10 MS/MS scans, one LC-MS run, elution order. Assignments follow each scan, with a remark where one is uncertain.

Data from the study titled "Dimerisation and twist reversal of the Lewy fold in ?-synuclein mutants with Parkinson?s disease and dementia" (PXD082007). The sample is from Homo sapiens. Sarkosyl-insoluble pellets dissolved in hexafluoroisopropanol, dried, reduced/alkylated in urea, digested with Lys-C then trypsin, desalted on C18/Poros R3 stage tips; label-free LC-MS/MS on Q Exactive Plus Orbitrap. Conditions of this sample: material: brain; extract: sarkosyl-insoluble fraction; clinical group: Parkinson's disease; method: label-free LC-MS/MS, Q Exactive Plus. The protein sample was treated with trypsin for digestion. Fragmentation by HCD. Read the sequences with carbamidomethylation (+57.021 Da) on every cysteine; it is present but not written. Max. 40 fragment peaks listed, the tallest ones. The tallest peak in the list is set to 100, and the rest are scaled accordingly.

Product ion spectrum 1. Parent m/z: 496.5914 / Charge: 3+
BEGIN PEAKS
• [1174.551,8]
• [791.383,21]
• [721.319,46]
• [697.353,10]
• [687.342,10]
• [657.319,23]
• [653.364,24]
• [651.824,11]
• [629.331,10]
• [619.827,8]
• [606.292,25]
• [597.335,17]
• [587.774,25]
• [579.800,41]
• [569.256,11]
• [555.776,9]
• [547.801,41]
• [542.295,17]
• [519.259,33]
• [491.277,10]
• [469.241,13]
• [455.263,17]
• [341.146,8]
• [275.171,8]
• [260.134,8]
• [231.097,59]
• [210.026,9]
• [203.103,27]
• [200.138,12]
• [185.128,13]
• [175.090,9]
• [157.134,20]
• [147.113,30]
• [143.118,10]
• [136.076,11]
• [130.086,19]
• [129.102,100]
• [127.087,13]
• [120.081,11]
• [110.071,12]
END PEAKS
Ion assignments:
- 147.113: y1
- 275.171: y3
- 519.259: y5
- 260.134: y5++
- 606.292: y6
- 721.319: y7
- 1174.551: y12
- 587.774: y12++
- 651.824: y13++
- 687.342: y14++
- 185.128: b2
- 653.364: b7
- 129.102: y1-H2O
- 130.086: y1-NH3
- 200.138: y2-H2O
- 455.263: y5-CH4SO
- 542.295: y6-CH4SO
- 657.319: y7-CH4SO
- 555.776: y12-CH4SO++
- 619.827: y13-CH4SO++
- 157.134: a2
- 341.146: int(PGEG)
- 569.256: int(PGEGLD)
Proposed peptides:
  LAKPGEGLDSPM[+15.9949]GAK isolated at M+1, 70%
  LAKPGEGLDSP[+15.9949]MGAK isolated at M+1, 25%

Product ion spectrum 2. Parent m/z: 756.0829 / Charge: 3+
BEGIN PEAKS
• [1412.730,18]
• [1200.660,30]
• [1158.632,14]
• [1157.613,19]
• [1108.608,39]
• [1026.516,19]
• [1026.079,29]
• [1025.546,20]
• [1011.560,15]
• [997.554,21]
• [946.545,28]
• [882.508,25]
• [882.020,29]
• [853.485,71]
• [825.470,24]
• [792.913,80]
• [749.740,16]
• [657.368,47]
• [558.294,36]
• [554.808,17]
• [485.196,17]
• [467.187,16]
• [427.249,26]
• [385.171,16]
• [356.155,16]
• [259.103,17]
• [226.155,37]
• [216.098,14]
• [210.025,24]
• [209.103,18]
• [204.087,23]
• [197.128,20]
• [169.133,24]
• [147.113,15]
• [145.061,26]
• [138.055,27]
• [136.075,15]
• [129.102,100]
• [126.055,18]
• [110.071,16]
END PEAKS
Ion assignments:
- 558.294: y6
- 657.368: y7
- 853.485: y9
- 427.249: y9++
- 1011.560: y11
- 1108.608: y12
- 554.808: y12++
- 825.470: y17++
- 882.020: y18++
- 946.545: y19++
- 145.061: b2
- 216.098: b3
- 1157.613: b12
- 1412.730: b15
- 356.155: b5-H2O
- 485.196: b6-H2O
- 749.740: p-H2O+++
- 169.133: int(PV-CO)
- 197.128: int(PV)
- 226.155: int(KP)
Proposed peptides:
  SGAGTELSVRAKPSAPVVSGPAAR isolated at M+1, 90%
Mods: none

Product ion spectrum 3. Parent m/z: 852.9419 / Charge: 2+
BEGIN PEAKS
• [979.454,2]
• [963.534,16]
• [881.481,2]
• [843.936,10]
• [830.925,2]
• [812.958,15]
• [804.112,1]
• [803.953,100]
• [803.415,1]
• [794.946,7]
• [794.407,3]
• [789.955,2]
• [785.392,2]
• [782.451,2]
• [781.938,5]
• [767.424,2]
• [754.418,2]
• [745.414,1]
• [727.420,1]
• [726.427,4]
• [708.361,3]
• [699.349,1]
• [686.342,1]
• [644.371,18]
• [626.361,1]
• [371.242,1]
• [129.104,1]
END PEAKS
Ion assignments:
- 644.371: y6
- 979.454: y9
- 371.242: b3
- 726.427: b6
- 708.361: b12++
- 794.407: b14++
- 626.361: y6-H2O
- 727.420: y7-H3PO4
- 881.481: y9-H3PO4
- 963.534: b9-H3PO4
- 699.349: b12-H2O++
- 745.414: b14-H3PO4++
- 785.392: b14-H2O++
- 803.953: p-H3PO4++
- 843.936: p-H2O++
Proposed peptides:
  TLRLNQPGT[+79.9663]PTRTAV, 90%
Mods: phosphorylation on T9

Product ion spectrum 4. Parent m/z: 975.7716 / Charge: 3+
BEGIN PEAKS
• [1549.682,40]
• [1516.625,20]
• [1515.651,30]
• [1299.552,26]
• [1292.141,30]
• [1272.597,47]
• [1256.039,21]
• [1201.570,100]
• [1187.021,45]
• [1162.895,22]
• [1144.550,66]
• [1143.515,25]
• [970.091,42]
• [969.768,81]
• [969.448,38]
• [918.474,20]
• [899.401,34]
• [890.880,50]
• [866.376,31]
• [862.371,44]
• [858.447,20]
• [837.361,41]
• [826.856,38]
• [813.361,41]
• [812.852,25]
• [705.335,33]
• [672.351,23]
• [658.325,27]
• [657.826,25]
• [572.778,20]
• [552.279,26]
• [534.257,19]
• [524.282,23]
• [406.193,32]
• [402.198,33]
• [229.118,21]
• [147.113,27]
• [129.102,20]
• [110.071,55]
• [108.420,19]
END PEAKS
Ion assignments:
- 147.113: y1
- 406.193: y4
- 534.257: y5
- 1144.550: y11
- 572.778: y11++
- 1201.570: y12
- 1272.597: y13
- 705.335: y14++
- 813.361: y16++
- 1143.515: y22++
- 1187.021: y23++
- 866.376: y25+++
- 899.401: y26+++
- 229.118: b2
- 552.279: b5
- 1299.552: b12
- 1515.651: b14
- 826.856: b15++
- 862.371: b16++
- 890.880: b17++
- 129.102: y1-H2O
- 837.361: b8-H2O
- 524.282: a5
- 969.448: p-H2O+++
- 969.768: p-NH3+++
- 110.071: immonium H
Proposed peptides:
  LDVSHSDTEESVTDHAGPPSSELQGSDK isolated at M+1, 90%
Mods: none

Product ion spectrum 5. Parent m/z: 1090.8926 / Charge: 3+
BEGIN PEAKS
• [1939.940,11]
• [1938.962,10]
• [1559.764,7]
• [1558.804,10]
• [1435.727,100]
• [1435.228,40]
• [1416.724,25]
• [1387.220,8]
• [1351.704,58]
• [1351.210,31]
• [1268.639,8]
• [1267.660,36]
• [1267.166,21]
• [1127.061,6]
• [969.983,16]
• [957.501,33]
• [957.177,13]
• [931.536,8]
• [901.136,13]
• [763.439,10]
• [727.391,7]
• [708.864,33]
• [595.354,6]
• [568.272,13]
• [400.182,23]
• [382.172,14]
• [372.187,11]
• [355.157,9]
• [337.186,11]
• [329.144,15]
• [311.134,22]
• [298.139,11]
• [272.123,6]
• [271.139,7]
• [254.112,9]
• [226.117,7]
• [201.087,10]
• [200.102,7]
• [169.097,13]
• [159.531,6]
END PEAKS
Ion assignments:
- 1416.724: y15
- 708.864: y15++
- 1558.804: y17
- 1938.962: y21
- 969.983: y21++
- 1127.061: y24++
- 1267.660: y27++
- 1351.704: y29++
- 1387.220: y30++
- 1435.727: y31++
- 201.087: b2
- 272.123: b3
- 329.144: b4
- 400.182: b5
- 568.272: b7
- 254.112: b3-H2O
- 311.134: b4-H2O
- 382.172: b5-H2O
- 372.187: a5
- 169.097: int(AP)
- 200.102: int(AAG)
- 226.117: int(GAP)
- 271.139: int(AAGA)
- 337.186: int(APAP)
Proposed peptides:
  EAAGAPAPAPLAGQ[+0.9840]KPPADAAPGGGSGALSRPGFEK isolated at M+1, 90%
Mods: deamidation on Q14

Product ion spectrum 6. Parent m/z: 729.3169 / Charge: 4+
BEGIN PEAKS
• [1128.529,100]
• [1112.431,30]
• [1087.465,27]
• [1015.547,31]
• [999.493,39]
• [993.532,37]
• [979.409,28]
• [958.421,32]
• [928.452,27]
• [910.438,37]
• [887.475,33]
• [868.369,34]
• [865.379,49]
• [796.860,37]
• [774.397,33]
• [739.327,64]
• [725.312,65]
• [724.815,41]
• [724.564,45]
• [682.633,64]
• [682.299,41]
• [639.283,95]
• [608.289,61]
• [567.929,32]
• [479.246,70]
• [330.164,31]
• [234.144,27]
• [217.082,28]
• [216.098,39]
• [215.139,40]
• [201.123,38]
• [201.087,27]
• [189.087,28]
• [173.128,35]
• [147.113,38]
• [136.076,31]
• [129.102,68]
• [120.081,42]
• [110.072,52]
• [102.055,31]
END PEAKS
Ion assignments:
- 147.113: y1
- 234.144: y2
- 479.246: y5
- 608.289: y6
- 739.327: y7
- 868.369: y8
- 1112.431: y10
- 217.082: b2
- 979.409: b8
- 796.860: b12++
- 958.421: b15++
- 639.283: b15+++
- 682.299: b16+++
- 1087.465: b17++
- 725.312: b17+++
- 129.102: y1-H2O
- 189.087: a2
- 724.564: p-NH3++++
- 216.098: int(SQ)
- 102.055: immonium E
- 110.072: immonium H
- 120.081: immonium F
- 136.076: immonium Y
- 682.633: b16+++ iso1
- 724.815: p-NH3++++ iso1
Proposed peptides:
  SEFRDESQYFRFHADEEMEGTSSK isolated at M+2, 99%
Mods: none

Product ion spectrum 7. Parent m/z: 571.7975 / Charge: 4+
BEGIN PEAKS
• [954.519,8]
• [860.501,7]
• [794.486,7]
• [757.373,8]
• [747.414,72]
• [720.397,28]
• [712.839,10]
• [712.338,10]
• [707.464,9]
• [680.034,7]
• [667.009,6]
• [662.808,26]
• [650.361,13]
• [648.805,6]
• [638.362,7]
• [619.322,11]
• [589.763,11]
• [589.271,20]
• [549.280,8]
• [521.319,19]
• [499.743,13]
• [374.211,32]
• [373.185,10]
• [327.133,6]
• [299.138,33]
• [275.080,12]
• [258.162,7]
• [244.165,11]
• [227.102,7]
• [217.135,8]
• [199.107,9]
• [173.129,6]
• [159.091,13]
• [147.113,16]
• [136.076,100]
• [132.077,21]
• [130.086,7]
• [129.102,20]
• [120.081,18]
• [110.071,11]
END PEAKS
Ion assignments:
- 147.113: y1
- 521.319: y4
- 650.361: y5
- 747.414: y6
- 374.211: y6++
- 860.501: y7
- 327.133: b2
- 589.271: b10++
- 662.808: b11++
- 712.338: b12++
- 129.102: y1-H2O
- 130.086: y1-NH3
- 299.138: a2
- 199.107: int(PE-CO)
- 227.102: int(PE)
- 110.071: immonium H
- 120.081: immonium F
- 136.076: immonium Y
- 712.839: b12++ iso1
Proposed peptides:
  YYNSDVHRAAFVLPEFARK isolated at M+1, 90%
Mods: none

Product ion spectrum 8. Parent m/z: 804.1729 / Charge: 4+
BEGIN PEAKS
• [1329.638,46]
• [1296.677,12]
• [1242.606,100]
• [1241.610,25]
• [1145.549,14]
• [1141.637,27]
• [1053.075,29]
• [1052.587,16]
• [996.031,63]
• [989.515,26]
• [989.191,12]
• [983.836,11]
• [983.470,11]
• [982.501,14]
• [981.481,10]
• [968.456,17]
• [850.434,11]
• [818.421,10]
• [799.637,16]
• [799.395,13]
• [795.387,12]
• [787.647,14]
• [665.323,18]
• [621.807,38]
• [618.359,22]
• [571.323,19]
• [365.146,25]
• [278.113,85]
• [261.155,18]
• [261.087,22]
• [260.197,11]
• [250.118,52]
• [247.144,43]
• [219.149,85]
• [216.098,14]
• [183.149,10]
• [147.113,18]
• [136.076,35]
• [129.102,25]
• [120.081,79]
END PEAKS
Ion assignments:
- 147.113: y1
- 261.155: y2
- 618.359: y5
- 1141.637: y10
- 571.323: y10++
- 996.031: y17++
- 1296.677: y23++
- 247.144: b2
- 129.102: y1-H2O
- 219.149: a2
- 120.081: immonium F
- 136.076: immonium Y
Proposed peptides:
  VFTNSASSNTVLPYQRHPAPAVQQPFINK isolated at M+2, 85%
Mods: none

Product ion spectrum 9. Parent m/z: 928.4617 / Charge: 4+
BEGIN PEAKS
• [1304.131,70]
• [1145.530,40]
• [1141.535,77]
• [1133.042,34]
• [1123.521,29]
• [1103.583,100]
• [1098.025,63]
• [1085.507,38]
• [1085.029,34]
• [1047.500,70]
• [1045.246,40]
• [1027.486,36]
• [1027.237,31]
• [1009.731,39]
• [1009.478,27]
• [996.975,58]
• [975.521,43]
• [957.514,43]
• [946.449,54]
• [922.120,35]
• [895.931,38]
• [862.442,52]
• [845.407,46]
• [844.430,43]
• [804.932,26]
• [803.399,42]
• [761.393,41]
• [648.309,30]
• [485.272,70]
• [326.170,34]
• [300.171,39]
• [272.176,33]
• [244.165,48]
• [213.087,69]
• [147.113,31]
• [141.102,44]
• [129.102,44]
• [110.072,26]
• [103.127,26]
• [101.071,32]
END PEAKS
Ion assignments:
- 147.113: y1
- 244.165: y2
- 485.272: y5
- 1141.535: y10
- 845.407: y15++
- 895.931: y16++
- 946.449: y17++
- 996.975: y18++
- 1047.500: y19++
- 1098.025: y20++
- 1304.131: y24++
- 648.309: b6
- 761.393: b7
- 862.442: b8
- 975.521: b9
- 1103.583: b10
- 129.102: y1-H2O
- 1123.521: y10-H2O
- 844.430: b8-H2O
- 957.514: b9-H2O
- 213.087: int(PD)
- 326.170: int(PDL)
- 101.071: immonium Q
- 110.072: immonium H
Proposed peptides:
  ADNPHLLTIQPDLSTTTTTYQGSLCPRQDGPSPK isolated at M+1, 90%
Mods: only the fixed ones

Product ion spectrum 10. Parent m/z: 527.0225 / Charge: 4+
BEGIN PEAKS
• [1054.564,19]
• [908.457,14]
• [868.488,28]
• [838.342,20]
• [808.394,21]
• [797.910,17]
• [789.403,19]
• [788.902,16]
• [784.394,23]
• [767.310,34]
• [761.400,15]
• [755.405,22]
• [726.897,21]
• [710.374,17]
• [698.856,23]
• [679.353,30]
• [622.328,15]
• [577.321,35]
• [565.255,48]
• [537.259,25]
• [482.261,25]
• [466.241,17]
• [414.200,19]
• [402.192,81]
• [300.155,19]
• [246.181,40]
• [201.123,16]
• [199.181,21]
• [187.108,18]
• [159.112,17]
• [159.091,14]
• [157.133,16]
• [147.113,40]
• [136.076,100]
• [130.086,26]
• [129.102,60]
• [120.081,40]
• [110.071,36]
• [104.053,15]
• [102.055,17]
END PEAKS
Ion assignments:
- 147.113: y1
- 246.181: y2
- 755.405: y6
- 868.488: y7
- 1054.564: y8
- 577.321: y9++
- 726.897: y12++
- 402.192: b3
- 565.255: b4
- 767.310: b6
- 838.342: b7
- 129.102: y1-H2O
- 130.086: y1-NH3
- 761.400: y13-H2O++
- 537.259: a4
- 300.155: int(DAI)
- 102.055: immonium E
- 104.053: immonium M
- 110.071: immonium H
- 136.076: immonium Y
- 159.091: immonium W
Proposed peptides:
  RMNYSDAIVWLKEHDVK isolated at M+1, 99%
Mods: none